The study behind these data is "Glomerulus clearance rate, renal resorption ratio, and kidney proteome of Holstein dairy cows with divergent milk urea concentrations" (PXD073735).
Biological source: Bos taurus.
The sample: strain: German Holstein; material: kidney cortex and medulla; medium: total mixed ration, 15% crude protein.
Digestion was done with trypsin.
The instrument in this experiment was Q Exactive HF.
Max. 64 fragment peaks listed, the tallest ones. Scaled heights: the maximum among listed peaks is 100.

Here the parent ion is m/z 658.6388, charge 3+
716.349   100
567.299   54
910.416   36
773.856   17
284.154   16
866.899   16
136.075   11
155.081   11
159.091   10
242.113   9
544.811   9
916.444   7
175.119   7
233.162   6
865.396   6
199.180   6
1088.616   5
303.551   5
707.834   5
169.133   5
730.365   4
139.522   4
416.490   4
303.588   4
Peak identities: 175.119 [y(1)+], 567.299 [y(5)+], 284.154 [y(5)++], 730.365 [y(6)+], 916.444 [y(7)+], 716.349 [y(11)++], 773.856 [y(12)++], 866.899 [y(13)++], 910.416 [y(14)++], 155.081 [b(2)+], 242.113 [b(3)+], 707.834 [y(11)-NH3++], 865.396 [internal-PFRDWY], 136.075 [Y immonium], 159.091 [W immonium]
Best hit: GPSWDPFRDWYPAHSR, 99%
Chemical formula: C92H120N26O24 | Calculated monoisotopic mass: 1972.8969 Da | Precursor error: -1.2 ppm | Explained intensity: 86% | Cleavages seen: 8 of 15 | From protein: Heat shock protein beta-1 (HSPB1, Q3T149) | Residues: 13-28 | Species: Bos taurus | Precursor neutral mass: 1972.895 Da | Order taken from the database: G1-P2, P6-D9, P12-S15